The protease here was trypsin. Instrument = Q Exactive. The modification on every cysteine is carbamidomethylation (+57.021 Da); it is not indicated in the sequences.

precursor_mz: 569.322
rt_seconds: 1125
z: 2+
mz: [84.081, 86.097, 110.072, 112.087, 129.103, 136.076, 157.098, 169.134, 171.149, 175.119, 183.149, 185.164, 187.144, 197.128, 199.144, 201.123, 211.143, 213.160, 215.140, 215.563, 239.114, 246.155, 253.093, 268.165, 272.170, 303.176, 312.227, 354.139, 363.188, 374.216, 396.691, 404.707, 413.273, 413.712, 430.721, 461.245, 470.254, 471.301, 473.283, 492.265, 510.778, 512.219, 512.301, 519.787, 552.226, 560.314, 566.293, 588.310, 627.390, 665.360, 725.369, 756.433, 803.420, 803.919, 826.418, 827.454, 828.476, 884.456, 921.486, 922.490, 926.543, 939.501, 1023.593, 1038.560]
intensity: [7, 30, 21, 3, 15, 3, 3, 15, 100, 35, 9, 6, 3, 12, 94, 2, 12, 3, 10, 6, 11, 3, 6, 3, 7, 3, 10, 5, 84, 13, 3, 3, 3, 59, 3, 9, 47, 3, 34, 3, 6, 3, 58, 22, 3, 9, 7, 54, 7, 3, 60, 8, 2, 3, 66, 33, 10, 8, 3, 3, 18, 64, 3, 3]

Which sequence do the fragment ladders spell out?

The precursor's neutral mass is 1136.629 Da, given m/z 569.322 and charge 2+.

y series, reading in from the C-terminus, initial value water plus a proton (19.018):
y1 175.119: +156.101 = R
y2 303.176: +128.057 = Q
y3 374.216: +71.040 = A
y4 473.283: +99.067 = V
y5 588.310: +115.027 = D
y6 725.369: +137.059 = H
y7 826.418: +101.049 = T
y8 939.501: +113.083 = L/I
y9 1038.560: +99.059 = V
From the final y ion to the whole peptide (MH+): 99.08 = V

b series from the N-terminal end, starting value H+ (1.007):
b2 199.144: +198.137 = a mass that would fit V + V
b3 312.227: +113.083 = L/I
b4 413.273: +101.046 = T
b6 665.360: +252.087 = a mass that would fit D + H

The peptide in the match is VVLTHDVAQR, at 1136.630 Da by calculation. The steps do not tell L from I, so the letters chosen there are not shown by the ladders.

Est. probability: 99%
Peaks accounted for: imm. L/I = 86.097, imm. H = 110.072, imm. R-NH3 = 112.087, a2 = 171.149, y1 = 175.119, VL-CO internal = 185.164, LT-CO internal = 187.144, LT-H2O internal = 197.128, b2 = 199.144, VL internal = 213.160, LT internal = 215.140, TH internal = 239.114, HD internal = 253.093, y2 = 303.176, b3 = 312.227, THD internal = 354.139, y6^2 = 363.188, y3 = 374.216, y7-H2O^2 = 404.707, b4 = 413.273, y7^2 = 413.712, y8-H2O^2 = 461.245, y8^2 = 470.254, y4 = 473.283, y9-H2O^2 = 510.778, y9^2 = 519.787, p-H2O^2 = 560.314, y5 = 588.310, b6 = 665.360, y6 = 725.369, y7 = 826.418, y8-H2O = 921.486, y8-H2O isotope = 922.490, y8 = 939.501, y9 = 1038.560